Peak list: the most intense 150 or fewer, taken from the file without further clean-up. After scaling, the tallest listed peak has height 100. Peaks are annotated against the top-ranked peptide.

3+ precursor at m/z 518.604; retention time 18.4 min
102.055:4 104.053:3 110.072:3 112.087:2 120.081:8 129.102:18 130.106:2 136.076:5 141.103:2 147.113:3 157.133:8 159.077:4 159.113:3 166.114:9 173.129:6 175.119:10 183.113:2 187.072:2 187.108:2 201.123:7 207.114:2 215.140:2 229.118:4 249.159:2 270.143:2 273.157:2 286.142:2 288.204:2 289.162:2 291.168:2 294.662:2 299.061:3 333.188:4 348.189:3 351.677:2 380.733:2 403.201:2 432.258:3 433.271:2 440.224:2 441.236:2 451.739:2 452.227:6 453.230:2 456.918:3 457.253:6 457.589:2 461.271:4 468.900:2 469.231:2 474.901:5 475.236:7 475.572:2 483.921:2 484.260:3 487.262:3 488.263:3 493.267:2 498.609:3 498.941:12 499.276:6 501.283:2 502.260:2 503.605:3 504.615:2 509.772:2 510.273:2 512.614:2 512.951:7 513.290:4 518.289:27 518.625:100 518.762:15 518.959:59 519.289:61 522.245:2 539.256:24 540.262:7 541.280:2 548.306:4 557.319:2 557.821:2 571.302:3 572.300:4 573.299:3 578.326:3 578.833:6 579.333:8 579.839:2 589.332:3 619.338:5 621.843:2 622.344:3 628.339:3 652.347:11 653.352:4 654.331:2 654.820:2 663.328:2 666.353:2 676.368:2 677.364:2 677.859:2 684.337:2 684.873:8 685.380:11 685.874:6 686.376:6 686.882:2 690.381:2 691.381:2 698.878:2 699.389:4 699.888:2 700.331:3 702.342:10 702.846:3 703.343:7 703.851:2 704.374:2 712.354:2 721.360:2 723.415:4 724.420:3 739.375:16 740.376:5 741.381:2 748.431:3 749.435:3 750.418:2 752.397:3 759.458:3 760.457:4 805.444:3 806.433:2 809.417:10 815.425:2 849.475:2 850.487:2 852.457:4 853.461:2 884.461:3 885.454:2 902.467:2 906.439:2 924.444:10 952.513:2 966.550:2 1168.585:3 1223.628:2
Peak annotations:
175.119  y1 +R
289.162  y2 +N
452.227  y3 +Y
539.256  y4 +S
652.347  y5 +L
739.375  y6 +S
852.457  y7 +L
159.077  b2 +TG
502.260  b5 +KNT
702.342  b7 +AE
351.677  b7(2+)
815.425  b8 +L
902.467  b9 +S
451.739  b9(2+)
721.360  y6-H2O
270.143  b3-NH3
684.337  b7-H2O
102.055  Imm-E
112.087  Imm-R-NH3
136.076  Imm-Y
453.230  y3 isotope
540.262  y4 isotope
653.352  y5 isotope
703.343  b7 isotope
740.376  y6 isotope
741.381  y6 2nd isotope
853.461  y7 isotope
Likeliest peptide: TGKNTAELSLSYNR
Posterior probability: 0.99
Formula: C65H108N20O24
Cleavages seen: 9 of 13
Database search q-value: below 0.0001
Source protein: Secreted protein (Amuc_0355, B2UMY8)
Residues: 95-108
Protein's organism: Akkermansia muciniphila
Probable co-eluting peptide: VSTVSEFSVADGKTK, 3+, precursor 518.94. Ions: y1 147.113, b2 187.108, y5 548.306, y6 619.338, y8 805.444, y9 952.513, y11 1168.585

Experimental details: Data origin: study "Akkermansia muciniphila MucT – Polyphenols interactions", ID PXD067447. Species: Akkermansia muciniphila ATCC BAA-835. Recorded for this sample: strain: MucT (ATCC BAA-835); material: cells; medium: basal medium; treatment: vehicle control; time: 12 h. The sample was digested using trypsin. The peptide ions were fragmented by HCD; the mass spectrometer was Orbitrap Exploris 480.